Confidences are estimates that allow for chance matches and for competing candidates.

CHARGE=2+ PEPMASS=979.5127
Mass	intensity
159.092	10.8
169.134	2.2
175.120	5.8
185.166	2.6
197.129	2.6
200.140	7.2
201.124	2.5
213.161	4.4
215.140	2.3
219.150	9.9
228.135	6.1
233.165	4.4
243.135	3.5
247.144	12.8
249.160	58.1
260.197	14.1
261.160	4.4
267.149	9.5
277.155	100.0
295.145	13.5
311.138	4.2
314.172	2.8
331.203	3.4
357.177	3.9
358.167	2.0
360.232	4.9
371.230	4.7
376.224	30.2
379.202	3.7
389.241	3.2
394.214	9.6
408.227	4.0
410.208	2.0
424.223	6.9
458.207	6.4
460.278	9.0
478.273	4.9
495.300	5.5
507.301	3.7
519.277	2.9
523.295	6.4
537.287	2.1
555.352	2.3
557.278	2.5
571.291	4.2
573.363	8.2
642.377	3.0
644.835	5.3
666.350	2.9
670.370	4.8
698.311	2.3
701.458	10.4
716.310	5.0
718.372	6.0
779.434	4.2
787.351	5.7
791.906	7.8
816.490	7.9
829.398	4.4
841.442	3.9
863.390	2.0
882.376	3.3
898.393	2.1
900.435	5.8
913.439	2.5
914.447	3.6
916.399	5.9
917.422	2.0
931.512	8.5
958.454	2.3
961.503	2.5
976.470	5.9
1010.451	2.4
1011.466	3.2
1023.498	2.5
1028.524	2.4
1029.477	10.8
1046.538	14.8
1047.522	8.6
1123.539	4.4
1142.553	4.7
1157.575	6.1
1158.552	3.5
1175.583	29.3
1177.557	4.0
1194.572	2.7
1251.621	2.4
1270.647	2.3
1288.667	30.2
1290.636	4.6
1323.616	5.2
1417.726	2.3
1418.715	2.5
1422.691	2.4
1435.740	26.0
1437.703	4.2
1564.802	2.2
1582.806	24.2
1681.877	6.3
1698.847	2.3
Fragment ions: y2 +IK = 260.197, y3 +E = 389.241, y4 +A = 460.278, y5 +L = 573.363, y6 +K = 701.458, y7 +D = 816.490, y8 +D = 931.512, y9 +D = 1046.538, y10 +E = 1175.583, y11 +L = 1288.667, y11²⁺ = 644.835, y12 +F = 1435.740, y12²⁺ = 718.372, y13 +F = 1582.806, y13²⁺ = 791.906, y14 +V = 1681.877, y14²⁺ = 841.442, b2 +YL = 277.155, b3 +V = 376.224, b4 +F = 523.295, b9 = 1142.553, b14 = 1698.847, y3-H2O = 371.230, y5-H2O = 555.352, y9-H2O = 1028.524, y10-H2O = 1157.575, y10-NH3 = 1158.552, y11-H2O = 1270.647, y12-H2O = 1417.726, y12-NH3 = 1418.715, y13-H2O = 1564.802, a2 = 249.160, a4 = 495.300, internal LV-CO = 185.166, internal LV = 213.161, internal LE-CO = 215.140, internal VF-CO = 219.150, internal FL-CO = 233.165, internal LE = 243.135, internal VF = 247.144, internal FL = 261.160, internal FF-CO = 267.149, internal FF = 295.145, internal LAE = 314.172, internal LVF = 360.232, internal VFF = 394.214, internal FFL = 408.227, internal LVFF = 507.301
Putative peptide: YLVFFLEDDDKLAEIK
Estimated probability: 99%
Modifications: none
Elemental formula: C93H140N18O28
Monoisotopic mass: 1957.0084 Da
Precursor mass error: +1.2 ppm
Intensity explained: 72%
Bonds covered: 13 of 15
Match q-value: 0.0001
Protein: Tryptophan--tRNA ligase, cytoplasmic (A0A8R1WEP8)
Measured neutral mass: 1957.011 Da
Residues whose order the peaks leave open: Y1-L2, I15-K16
Likely interfering peptide: NIEMASGPNSPVQTEQDIEDIFGDSLK [z=3] - b2 = 228.135, b3 = 357.177, y5 = 519.277, y6 = 666.350, y7 = 779.434, y9 = 1023.498, y11 = 1251.621

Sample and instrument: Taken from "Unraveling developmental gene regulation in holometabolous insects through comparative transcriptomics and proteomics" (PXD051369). The sample comes from Bombyx mori. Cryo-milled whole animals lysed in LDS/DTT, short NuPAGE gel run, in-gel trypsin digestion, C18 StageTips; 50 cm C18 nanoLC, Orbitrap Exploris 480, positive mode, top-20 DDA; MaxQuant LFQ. Sample conditions: material: whole animal; time: egg, freshly laid (white); stage: egg. The proteins underwent trypsin digestion. MS instrument: Orbitrap Exploris 480 | fragmentation: HCD.